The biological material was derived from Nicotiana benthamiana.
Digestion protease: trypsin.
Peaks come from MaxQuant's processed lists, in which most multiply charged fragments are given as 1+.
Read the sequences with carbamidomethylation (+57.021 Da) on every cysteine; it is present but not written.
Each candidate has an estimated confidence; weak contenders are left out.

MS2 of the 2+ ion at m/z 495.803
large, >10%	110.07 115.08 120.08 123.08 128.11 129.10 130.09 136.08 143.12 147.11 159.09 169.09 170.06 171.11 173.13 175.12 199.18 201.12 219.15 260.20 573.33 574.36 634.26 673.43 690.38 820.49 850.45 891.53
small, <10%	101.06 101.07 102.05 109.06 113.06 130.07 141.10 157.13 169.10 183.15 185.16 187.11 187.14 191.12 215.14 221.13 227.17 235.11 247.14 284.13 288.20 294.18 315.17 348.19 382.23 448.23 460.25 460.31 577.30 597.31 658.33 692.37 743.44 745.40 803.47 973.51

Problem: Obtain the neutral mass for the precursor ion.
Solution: Applying (m/z − 1.00728) × 2 yields 989.591 Da.

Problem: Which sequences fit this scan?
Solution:
1. VAFVNSILK (99%)

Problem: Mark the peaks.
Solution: 147.11 [y1] | 260.20 [y2] | 460.31 [y4] | 574.36 [y5] | 673.43 [y6] | 820.49 [y7] | 891.53 [y8] | 171.11 [b2] | 129.10 [y1-H2O] | 130.09 [y1-NH3] | 803.47 [y7-NH3] | 143.12 [a2] | 173.13 [internal-SI-CO] | 199.18 [internal-IL-CO] | 201.12 [internal-SI] | 219.15 [internal-FV-CO] | 227.17 [internal-IL] | 247.14 [internal-FV] | 315.17 [internal-NSI] | 120.08 [imm(F)]

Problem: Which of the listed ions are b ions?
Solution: b2.

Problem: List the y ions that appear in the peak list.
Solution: y1, y2, y4, y5, y6, y7 and y8.

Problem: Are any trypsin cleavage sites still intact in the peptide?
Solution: Zero missed sites.